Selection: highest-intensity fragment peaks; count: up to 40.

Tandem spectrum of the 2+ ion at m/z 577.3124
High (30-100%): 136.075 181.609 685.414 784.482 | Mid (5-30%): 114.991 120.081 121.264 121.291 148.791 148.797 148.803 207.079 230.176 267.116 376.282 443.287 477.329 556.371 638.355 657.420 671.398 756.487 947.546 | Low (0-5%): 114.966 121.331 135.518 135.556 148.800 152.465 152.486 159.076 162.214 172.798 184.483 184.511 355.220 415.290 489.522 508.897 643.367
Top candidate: [TMT6plex]-GGVLEVYMG
How sure: confident
Modified residues: a TMT 6/10/11-plex tag on the N-terminus | Bonds covered: 5 of 8 | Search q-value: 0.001 | Protein match: Glucose-1-phosphatase (agp, P19926) | Species: Escherichia coli | Cleavage: one end was not made by the enzyme | Residues the ladder does not order: G1-V3, M8-G9
Interpreted peaks:
y2 207.079
b3 443.287
b4 556.371
b5 685.414
b6 784.482
b7 947.546
a3 415.290
a5 657.420
a6 756.487
imm Y 136.075

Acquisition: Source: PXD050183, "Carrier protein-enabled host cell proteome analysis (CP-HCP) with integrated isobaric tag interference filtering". Organism: Escherichia coli. Experimental condition: strain: DH5-alpha; material: cell lysate digest; medium: LB broth. Digestion of the proteins employed trypsin. Note that the data were acquired on Orbitrap Fusion with HCD fragmentation.